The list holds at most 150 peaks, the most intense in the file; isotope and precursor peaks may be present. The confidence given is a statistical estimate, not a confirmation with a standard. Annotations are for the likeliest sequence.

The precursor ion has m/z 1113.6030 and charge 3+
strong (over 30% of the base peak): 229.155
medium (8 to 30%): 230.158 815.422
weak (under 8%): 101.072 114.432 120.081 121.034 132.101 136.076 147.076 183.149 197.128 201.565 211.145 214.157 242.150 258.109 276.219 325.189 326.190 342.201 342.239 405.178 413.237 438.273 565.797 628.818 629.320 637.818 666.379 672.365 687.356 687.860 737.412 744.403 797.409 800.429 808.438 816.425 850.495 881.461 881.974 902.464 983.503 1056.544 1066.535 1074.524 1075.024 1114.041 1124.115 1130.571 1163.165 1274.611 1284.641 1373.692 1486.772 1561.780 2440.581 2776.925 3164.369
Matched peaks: imm Q at 101.072 | imm F at 120.081 | y1 at 132.101 | PV internal at 197.128 | y2-H2O at 211.145 | y2 at 229.155 | y2 M+1 at 230.158 | LQ internal at 242.150 | EQ internal at 258.109 | ILD internal at 342.201 | y3 at 342.239 | QFE internal at 405.178 | ILDA internal at 413.237 | b10(2+) at 565.797 | b12-H2O(2+) at 628.818 | b12-H2O(2+) M+1 at 629.320 | b12(2+) at 637.818 | PVQILD internal at 666.379 | b13(2+) at 687.356 | b13(2+) M+1 at 687.860 | b7-H2O at 797.409 | b7 at 815.422 | b7 M+1 at 816.425 | b16(2+) at 881.461 | b9 at 983.503 | b19(2+) at 1074.524 | b19(2+) M+1 at 1075.024 | b10 at 1130.571 | b12 at 1274.611 | b23-NH3(2+) at 1284.641 | b13 at 1373.692 | b14 at 1486.772
Candidate peptides:
1) EVVRTETPAFSGVLQFEQEPVQILDALLPL: 90%
Modified residues: none; Formula: C153H244N36O47; Precursor error: +1.9 ppm; Explained intensity: 77%; Bond coverage: 11 of 29; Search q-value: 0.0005; Peptide ends: one end was not made by the enzyme; Residues whose order the peaks leave open: E1-T7, P8-A9, S11-G12, Q15-F16, E17-E19, P20-L27

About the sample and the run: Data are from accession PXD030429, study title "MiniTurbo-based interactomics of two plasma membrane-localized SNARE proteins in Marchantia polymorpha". The origin of the sample is Marchantia polymorpha. Proteolytic enzyme: trypsin. Fragment spectra were generated by HCD and measured on Q Exactive.